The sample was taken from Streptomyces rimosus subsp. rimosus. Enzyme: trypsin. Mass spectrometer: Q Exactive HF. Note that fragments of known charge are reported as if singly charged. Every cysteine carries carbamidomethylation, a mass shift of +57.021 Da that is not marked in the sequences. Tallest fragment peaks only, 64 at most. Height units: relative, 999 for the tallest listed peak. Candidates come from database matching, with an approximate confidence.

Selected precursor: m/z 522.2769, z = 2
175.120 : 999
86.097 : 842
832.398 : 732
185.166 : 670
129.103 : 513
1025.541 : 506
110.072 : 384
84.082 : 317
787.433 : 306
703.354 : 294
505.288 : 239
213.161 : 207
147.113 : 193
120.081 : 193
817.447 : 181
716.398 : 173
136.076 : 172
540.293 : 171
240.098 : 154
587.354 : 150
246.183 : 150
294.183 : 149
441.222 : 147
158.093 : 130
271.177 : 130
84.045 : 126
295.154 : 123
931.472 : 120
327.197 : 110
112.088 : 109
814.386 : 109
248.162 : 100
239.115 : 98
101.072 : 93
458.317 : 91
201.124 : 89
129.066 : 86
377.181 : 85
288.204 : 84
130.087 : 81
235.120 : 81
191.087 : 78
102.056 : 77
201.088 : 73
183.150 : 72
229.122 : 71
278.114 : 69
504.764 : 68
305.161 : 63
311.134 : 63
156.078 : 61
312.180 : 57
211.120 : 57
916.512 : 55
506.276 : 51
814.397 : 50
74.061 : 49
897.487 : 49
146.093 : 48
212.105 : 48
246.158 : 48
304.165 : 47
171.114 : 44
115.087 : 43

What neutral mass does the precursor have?
1042.539 Da, where the mass equals 2 times (m/z − 1.00728).

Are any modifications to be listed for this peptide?
No, there is none to report.

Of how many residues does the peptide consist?
A total of 9 residues.

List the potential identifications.
QQAEEAVIR
Estimated probability: 99%
Alternatives: none in contention

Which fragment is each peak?
  84.045 immonium E-H2O
  86.097 immonium L/I
  101.072 a1
  102.056 immonium E
  112.088 immonium R-NH3
  158.093 y1-NH3
  175.120 y1
  239.115 b2-H2O
  240.098 b2-NH3
  271.177 y2-NH3
  288.204 y2
  294.183 y5^2
  311.134 b3-NH3
  458.317 y4
  587.354 y5
  716.398 y6
  787.433 y7
  897.487 y8-H2O

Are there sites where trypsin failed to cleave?
No site was missed.

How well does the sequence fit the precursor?
Compared with the calculated m/z (522.2776), the error amounts to -1.4 ppm.

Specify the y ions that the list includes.
y1, y2, y4, y5, y6 and y7.